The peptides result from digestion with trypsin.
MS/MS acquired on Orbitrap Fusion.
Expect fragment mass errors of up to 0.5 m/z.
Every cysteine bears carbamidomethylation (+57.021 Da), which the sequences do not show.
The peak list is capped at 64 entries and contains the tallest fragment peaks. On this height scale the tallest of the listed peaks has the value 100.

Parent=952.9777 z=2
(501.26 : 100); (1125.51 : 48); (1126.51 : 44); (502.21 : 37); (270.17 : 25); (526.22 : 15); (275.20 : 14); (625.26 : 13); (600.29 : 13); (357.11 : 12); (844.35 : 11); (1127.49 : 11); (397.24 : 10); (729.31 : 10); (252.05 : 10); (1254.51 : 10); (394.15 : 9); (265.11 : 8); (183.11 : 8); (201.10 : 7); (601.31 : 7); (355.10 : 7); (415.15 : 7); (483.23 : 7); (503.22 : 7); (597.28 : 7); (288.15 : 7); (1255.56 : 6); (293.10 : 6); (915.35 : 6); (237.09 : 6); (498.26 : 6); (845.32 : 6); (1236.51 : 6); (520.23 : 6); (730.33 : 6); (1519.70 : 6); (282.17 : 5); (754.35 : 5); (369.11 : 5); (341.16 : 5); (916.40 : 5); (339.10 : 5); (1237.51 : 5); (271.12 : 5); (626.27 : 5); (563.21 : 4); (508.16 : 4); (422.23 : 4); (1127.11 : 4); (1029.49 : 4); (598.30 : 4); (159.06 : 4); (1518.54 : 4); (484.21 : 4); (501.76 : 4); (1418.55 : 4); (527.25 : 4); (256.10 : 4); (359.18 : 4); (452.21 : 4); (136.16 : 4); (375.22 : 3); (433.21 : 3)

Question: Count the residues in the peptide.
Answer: Residues: 18.

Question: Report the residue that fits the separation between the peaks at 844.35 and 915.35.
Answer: For a gap of 71.00, the match is alanine (A), with residue mass 71.04.

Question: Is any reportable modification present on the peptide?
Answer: None.

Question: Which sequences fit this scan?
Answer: ISSVTYEPLADEVPEGAK
Match confidence: 0.99

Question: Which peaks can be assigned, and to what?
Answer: 136.16 = Imm-Y, 183.11 = b2-H2O+, 270.17 = b3-H2O+, 275.20 = y3+, 288.15 = b3+, 359.18 = a4+, 369.11 = b4-H2O+, 483.23 = y5-H2O+, 501.26 = y5+, 563.21 = y11++, 600.29 = y6+, 729.31 = y7+, 730.33 = y7+ 13C, 844.35 = y8+, 845.32 = y8+ 13C, 915.35 = y9+, 1125.51 = y11+, 1236.51 = y12-H2O+, 1254.51 = y12+, 1255.56 = y12+ 13C, 1518.54 = y14+